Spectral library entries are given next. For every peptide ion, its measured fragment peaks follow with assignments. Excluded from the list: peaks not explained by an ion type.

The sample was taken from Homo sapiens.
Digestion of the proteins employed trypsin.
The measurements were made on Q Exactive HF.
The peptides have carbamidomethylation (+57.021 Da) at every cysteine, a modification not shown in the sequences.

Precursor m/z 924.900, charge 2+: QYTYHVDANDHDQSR
175.12 [14%] y1
262.15 [9%] y2
264.13 [18%] a2
273.14 [8%] int(YH-CO)
274.12 [11%] b2-H2O
275.10 [7%] b2-NH3
292.13 [19%] b2
301.13 [14%] int(YH)
352.16 [8%] int(HVD)
372.20 [5%] y3-H2O
373.18 [5%] y3-NH3
375.17 [24%] b3-H2O
376.15 [14%] b3-NH3
390.21 [63%] y3
393.18 [18%] b3
402.17 [12%] int(TYH)
505.24 [15%] y4
538.23 [10%] b4-H2O
638.27 [5%] y11-H2O^2+
642.30 [93%] y5
647.28 [43%] y11^2+
675.29 [11%] b5-H2O
676.27 [40%] b5-NH3
693.31 [11%] b5
728.80 [8%] y12^2+
757.32 [12%] y6
774.36 [6%] b6-H2O
779.34 [12%] y13^2+
792.36 [7%] b6
871.36 [19%] y7
889.39 [9%] b7-H2O
890.38 [18%] b7-NH3
907.39 [18%] b7
915.90 [25%] precursor-H2O^2+
916.38 [66%] precursor-NH3^2+
942.41 [66%] y8
1039.41 [6%] y9-H2O
1040.39 [12%] y9-NH3
1057.42 [100%] y9
1139.48 [7%] y10-NH3
1156.52 [69%] y10
1189.50 [5%] b10-H2O
1190.47 [12%] b10-NH3
1293.58 [43%] y11
1442.56 [6%] b12-NH3
1456.60 [13%] y12
Chance of being right: 0.99

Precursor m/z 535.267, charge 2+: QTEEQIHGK
147.11 [11%] y1
186.12 [14%] y2-H2O
187.11 [7%] y2-NH3
195.09 [17%] int(HG)
202.12 [9%] a2
204.13 [89%] y2
212.10 [22%] b2-H2O
213.09 [16%] b2-NH3
230.11 [8%] b2
231.10 [7%] int(TE)
240.10 [9%] int(EQ-H2O)
241.08 [18%] int(EE-H2O)
251.15 [20%] int(IH)
258.11 [9%] int(EQ)
259.09 [12%] int(EE)
323.18 [16%] y3-H2O
341.15 [9%] b3-H2O
341.19 [100%] y3
342.13 [12%] b3-NH3
369.14 [11%] int(EEQ-H2O)
379.21 [6%] int(QIH)
387.15 [9%] int(EEQ)
411.71 [7%] y7-H2O^2+
424.69 [8%] b7-H2O^2+
454.28 [22%] y4
470.19 [10%] b4-H2O
471.18 [15%] b4-NH3
488.20 [8%] b4
508.25 [7%] int(EQIH)
526.27 [38%] precursor-H2O^2+
526.76 [29%] precursor-NH3^2+
565.31 [17%] y5-NH3
582.33 [18%] y5
598.25 [41%] b5-H2O
599.24 [14%] b5-NH3
693.37 [14%] y6-H2O
712.32 [13%] b6-NH3
822.42 [12%] y7-H2O
823.41 [7%] y7-NH3
840.43 [24%] y7
941.48 [11%] y8
Chance of being right: 0.99